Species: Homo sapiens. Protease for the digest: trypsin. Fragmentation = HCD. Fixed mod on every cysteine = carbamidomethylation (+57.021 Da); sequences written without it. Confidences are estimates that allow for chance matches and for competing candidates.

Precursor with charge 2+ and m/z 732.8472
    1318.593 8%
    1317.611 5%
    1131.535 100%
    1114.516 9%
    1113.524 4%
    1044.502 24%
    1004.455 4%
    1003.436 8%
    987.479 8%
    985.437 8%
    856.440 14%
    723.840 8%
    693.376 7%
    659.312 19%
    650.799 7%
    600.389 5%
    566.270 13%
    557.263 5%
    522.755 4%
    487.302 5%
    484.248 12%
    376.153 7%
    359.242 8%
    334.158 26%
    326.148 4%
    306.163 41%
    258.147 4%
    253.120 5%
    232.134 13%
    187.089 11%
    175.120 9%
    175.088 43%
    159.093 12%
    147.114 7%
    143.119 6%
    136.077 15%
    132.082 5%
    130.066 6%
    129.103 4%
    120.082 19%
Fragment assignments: y(1)+ +K = 147.114, y(5)+ = 693.376, y(6)+ +Y = 856.440, y(7)+ +M = 987.479, y(8)+ +G = 1044.502, y(8)++ = 522.755, y(9)+ +S = 1131.535, y(9)++ = 566.270, y(10)+ +W = 1317.611, y(10)++ = 659.312, b(2)+ +FW = 334.158, y(1)-H2O+ = 129.103, y(2)-H2O+ = 258.147, y(9)-H2O+ = 1113.524, y(9)-NH3+ = 1114.516, y(9)-H2O++ = 557.263, y(10)-NH3++ = 650.799, a(2)+ = 306.163, precursor-H2O++ = 723.840, imm F = 120.082, imm Y = 136.077, imm W = 159.093
Assignment: FWSGMYNRFEK (confident, 99%)
Chemical formula: C69H93N17O17S
Theoretical neutral mass: 1463.6656 Da
Explained intensity: 68%
Cleavages seen: 7 of 10
Precursor neutral mass: 1463.680 Da
Residues whose order the peaks leave open: N7-E10